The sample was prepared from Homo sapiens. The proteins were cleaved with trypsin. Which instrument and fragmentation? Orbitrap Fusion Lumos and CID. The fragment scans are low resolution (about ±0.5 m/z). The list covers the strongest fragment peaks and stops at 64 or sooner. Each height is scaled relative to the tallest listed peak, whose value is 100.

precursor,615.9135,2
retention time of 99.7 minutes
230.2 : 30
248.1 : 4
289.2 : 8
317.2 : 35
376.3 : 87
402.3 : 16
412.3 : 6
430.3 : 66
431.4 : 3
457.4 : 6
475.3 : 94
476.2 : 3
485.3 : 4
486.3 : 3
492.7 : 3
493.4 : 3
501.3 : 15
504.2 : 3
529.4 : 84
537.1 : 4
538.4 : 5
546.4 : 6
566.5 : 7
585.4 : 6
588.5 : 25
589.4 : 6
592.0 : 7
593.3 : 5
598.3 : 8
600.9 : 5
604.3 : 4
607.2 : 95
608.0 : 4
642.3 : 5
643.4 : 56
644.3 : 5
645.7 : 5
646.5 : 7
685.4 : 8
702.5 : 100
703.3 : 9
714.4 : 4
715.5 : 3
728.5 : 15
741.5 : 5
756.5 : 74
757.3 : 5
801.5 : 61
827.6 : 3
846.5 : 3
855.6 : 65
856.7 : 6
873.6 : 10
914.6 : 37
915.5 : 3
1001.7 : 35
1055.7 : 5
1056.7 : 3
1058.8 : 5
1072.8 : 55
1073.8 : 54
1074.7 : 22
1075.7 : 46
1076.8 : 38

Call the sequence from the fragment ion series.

For precursor m/z 615.9135 and charge 2+: neutral mass 1229.812 Da.

Series: y; read from: C-terminus; start: water plus a proton (19.018):
y1 376.3: +357.3 = K(+229.16)
y2 475.3: +99.0 = V
y3 588.5: +113.2 = L/I
y4 702.5: +114.0 = N
y5 801.5: +99.0 = V
y6 914.6: +113.1 = L/I
Final y -> MH+: 316.2 = S with the terminal +229.16

Reading the b ions from the N-terminus, with a proton (1.007) as the start:
b1 317.2: +316.2 = S with the terminal +229.16
b2 430.3: +113.1 = L/I
b3 529.4: +99.1 = V
b4 643.4: +114.0 = N
b5 756.5: +113.1 = L/I
b6 855.6: +99.1 = V
What remains between the final b ion and the whole peptide (MH+, less water)? 357.2 = K(+229.16)

Answer: the peptide is [+229.1629]-SLVNIVK[+229.1629], with calculated mass 1229.811 Da. These steps cannot tell L from I.

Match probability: 99%
Marked peaks: 376.3 y1, 475.3 y2, 588.5 y3, 702.5 y4, 801.5 y5, 914.6 y6, 317.2 b1, 430.3 b2, 529.4 b3, 643.4 b4, 756.5 b5, 855.6 b6, 457.4 y2-18, 685.4 y4-17, 412.3 b2-18, 289.2 a1, 402.3 a2, 501.3 a3, 728.5 a5, 827.6 a6, 607.2 parent-18^2, 431.4 b2 iso1, 476.2 y2 iso1, 589.4 y3 iso1, 644.3 b4 iso1, 703.3 y4 iso1, 757.3 b5 iso1, 856.7 b6 iso1, 915.5 y6 iso1